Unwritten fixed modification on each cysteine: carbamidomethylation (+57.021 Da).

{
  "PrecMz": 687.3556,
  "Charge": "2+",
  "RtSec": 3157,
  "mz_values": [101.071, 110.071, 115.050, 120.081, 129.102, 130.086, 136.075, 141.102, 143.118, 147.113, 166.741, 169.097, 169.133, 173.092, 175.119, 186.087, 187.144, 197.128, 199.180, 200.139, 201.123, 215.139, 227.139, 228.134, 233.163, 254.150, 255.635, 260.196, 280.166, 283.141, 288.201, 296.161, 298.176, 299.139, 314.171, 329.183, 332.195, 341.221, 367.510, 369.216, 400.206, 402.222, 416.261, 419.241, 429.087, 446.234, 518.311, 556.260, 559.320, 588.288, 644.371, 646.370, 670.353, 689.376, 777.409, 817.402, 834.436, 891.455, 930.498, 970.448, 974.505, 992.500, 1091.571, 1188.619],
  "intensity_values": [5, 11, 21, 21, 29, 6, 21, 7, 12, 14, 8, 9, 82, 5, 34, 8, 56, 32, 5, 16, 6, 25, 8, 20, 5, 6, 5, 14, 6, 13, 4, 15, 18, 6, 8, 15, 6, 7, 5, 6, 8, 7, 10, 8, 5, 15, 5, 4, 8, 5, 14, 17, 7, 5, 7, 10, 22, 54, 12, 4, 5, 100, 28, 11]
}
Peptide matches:
  [Carbamyl]-AAPVTGGMGAVLMR, very strong
Elemental formula: C57H100N18O17S2
Theoretical neutral mass: 1372.6955 Da
Error: +0.8 ppm
Matched intensity: 43%
Organism: Homo sapiens
Measured neutral mass: 1372.697 Da
Peak labels: 115.050 -> b1; 175.119 -> y1; 186.087 -> b2; 228.134 -> internal GAV; 280.166 -> internal PVT-H2O; 283.141 -> b3; 298.176 -> internal PVT; 341.221 -> internal GAVL; 369.216 -> internal APVT; 402.222 -> y3-NH3; 419.241 -> y3; 446.234 -> y9(2+); 518.311 -> y4; 646.370 -> y6; 777.409 -> y7; 817.402 -> y8-NH3; 834.436 -> y8; 891.455 -> y9; 992.500 -> y10; 1091.571 -> y11; 1188.619 -> y12

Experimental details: This sample is of Homo sapiens origin. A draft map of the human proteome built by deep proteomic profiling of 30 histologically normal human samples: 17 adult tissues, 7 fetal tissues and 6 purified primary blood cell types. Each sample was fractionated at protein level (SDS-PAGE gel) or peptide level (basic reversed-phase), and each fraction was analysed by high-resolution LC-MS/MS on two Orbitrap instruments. Recorded for this sample: clinical group: histologically normal; time: adult; material: CD4+ T cells; extract: basic reversed-phase peptide fractionation; method: basic reversed-phase fractionation, LTQ Orbitrap Velos; fraction: 19. Proteolysis was carried out with trypsin. These are HCD spectra.